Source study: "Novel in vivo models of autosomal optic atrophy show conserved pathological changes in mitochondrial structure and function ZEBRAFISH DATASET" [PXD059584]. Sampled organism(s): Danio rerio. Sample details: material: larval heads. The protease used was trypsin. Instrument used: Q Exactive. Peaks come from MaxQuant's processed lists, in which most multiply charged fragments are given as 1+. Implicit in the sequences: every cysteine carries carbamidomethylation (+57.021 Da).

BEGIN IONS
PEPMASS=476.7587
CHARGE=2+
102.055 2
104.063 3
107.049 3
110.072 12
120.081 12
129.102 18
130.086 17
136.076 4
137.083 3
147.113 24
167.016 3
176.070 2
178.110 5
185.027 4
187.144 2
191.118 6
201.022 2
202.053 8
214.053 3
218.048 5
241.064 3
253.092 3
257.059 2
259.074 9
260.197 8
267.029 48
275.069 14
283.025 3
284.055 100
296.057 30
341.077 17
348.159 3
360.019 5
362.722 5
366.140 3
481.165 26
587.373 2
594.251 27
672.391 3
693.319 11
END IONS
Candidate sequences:
- [+42.0106]-ADHDLVLK 0.99
Explained intensity: 33% | Source protein: Myoglobin (mb, Q6VN46) | Residues: 2-9 | Organism: Danio rerio | Precursor neutral mass: 951.503 Da | Order taken from the database: A1-D2
Fragment matches: y1 = 147.113; y2 = 260.197; y5 = 587.373; y6^2+ = 362.722; b3 = 366.140; b4 = 481.165; b5 = 594.251; b6 = 693.319; y1-H2O = 129.102; y1-NH3 = 130.086; imm(H) = 110.072